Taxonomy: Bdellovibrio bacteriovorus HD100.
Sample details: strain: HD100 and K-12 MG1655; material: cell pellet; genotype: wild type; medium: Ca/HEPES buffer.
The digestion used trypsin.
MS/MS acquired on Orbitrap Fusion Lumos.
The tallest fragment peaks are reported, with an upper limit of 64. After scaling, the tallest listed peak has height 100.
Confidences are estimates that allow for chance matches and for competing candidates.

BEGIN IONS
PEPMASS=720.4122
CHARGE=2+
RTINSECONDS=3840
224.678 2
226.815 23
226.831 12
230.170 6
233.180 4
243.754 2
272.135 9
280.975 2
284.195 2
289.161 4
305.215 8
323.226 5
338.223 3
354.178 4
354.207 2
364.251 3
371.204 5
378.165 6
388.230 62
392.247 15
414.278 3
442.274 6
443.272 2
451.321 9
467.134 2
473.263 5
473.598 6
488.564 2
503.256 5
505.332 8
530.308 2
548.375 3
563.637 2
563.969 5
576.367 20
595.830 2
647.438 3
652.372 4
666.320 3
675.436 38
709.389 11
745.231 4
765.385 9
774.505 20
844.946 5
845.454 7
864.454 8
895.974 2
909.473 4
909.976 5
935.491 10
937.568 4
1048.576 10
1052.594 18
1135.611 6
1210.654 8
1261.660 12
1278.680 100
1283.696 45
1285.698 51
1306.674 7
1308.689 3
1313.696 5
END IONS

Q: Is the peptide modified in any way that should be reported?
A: Yes, the peptide carries a TMTpro tag on the N-terminus.

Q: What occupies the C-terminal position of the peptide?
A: Arginine [R].

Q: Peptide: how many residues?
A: Its length is 10 residues.

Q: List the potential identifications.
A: (+304.21)-SLAVVYDVNR - high, 99%

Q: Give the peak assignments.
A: 289.161 [y_2]; 388.230 [y_3]; 503.256 [y_4]; 666.320 [y_5]; 765.385 [y_6]; 864.454 [y_7]; 935.491 [y_8]; 1048.576 [y_9]; 392.247 [b_1]; 505.332 [b_2]; 576.367 [b_3]; 675.436 [b_4]; 774.505 [b_5]; 937.568 [b_6]; 1052.594 [b_7]; 272.135 [y_2-NH3]; 371.204 [y_3-NH3]; 364.251 [a_1]; 548.375 [a_3]; 647.438 [a_4]; 284.195 [int. LAV]; 378.165 [int. VYD]; 305.215 [cleaved tag]

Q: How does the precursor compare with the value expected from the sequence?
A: From the calculated m/z, 720.4125, an error of -0.4 ppm follows.

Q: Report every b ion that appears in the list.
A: b1, b2, b3, b4, b5, b6 and b7.

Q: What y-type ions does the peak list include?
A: y2, y3, y4, y5, y6, y7, y8 and y9.

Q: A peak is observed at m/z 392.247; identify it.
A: m/z 392.247 represents b_1, namely the first residue (S), charge 1+.